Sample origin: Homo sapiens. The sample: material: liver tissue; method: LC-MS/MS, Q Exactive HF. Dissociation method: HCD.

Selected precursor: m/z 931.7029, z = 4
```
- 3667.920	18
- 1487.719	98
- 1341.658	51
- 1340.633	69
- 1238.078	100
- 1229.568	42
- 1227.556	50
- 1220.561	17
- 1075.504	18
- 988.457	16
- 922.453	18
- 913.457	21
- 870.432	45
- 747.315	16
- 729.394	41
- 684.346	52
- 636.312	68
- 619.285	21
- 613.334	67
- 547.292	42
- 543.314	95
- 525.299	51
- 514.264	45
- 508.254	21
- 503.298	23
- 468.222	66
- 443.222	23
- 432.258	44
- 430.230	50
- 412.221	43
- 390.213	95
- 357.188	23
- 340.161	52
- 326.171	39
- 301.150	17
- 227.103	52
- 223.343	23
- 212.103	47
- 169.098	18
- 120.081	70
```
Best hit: AAATQAVPAPNQQPEVFC[Carbamidomethyl]NQIFINNEWHDAVSR via the M+1 peak - 85%
Modified residues: carbamidomethylation on C18 | Formula: C163H244N48O51S | Calculated mass: 3721.7696 Da | Intensity explained: 66% | Species: Homo sapiens | Precursor neutral mass: 3722.782 Da (M+1 peak) | Order taken from the database: A1-Q5, P8-Q13, P14-V16, F17-I21, N24-E26, A30-R33
Ions assigned: 432.258 [y4] | 547.292 [y5] | 684.346 [y6] | 870.432 [y7] | 1227.556 [y10] | 1340.633 [y11] | 1487.719 [y12] | 1075.504 [y17^2+] | 1238.078 [y20^2+] | 443.222 [b5] | 514.264 [b6] | 613.334 [b7] | 1229.568 [y20-NH3^2+] | 169.098 [PA internal] | 212.103 [PN internal] | 227.103 [PE internal] | 301.150 [ATQ internal] | 326.171 [PEV internal] | 340.161 [PNQ internal] | 468.222 [PNQQ internal] | 508.254 [PAPNQ internal] | 636.312 [PAPNQQ internal] | 747.315 [PEVFC[Carbamidomethyl]N internal] | 120.081 [immonium F]